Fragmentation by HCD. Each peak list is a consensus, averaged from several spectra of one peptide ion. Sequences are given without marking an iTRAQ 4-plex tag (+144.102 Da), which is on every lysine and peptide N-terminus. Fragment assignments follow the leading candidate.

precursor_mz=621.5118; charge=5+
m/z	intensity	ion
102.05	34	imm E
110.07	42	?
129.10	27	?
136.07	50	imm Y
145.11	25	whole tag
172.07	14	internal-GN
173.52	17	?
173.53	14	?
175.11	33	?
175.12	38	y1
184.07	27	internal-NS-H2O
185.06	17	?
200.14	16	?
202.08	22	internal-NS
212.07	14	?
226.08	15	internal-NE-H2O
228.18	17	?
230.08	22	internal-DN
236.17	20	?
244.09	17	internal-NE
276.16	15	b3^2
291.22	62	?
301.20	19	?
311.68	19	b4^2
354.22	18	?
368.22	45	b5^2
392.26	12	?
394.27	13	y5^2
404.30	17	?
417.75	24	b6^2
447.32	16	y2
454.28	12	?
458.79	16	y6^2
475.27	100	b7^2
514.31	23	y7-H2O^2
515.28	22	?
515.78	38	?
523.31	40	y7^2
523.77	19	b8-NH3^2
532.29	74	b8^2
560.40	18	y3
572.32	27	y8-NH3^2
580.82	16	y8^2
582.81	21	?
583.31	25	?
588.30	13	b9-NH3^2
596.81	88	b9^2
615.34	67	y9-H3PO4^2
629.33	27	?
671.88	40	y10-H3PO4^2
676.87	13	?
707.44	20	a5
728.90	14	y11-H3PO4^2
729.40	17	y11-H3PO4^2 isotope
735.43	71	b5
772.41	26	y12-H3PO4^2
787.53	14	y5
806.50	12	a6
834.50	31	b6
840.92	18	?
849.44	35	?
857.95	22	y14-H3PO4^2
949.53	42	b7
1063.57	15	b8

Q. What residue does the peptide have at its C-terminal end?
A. Arginine, symbol R.

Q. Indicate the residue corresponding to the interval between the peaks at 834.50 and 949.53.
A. A gap of 115.03 fits aspartate (D), residue mass 115.03.

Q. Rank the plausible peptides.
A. RSYALVDNEVGNSNIS[+79.9663]DEENIIKR
How sure: fairly confident

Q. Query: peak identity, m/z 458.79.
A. m/z: 458.79 | Ion: y6^2 | Description: the last 6 residues (ENIIKR), charge 2+

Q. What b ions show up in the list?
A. b3, b4, b5, b6, b7, b8 and b9.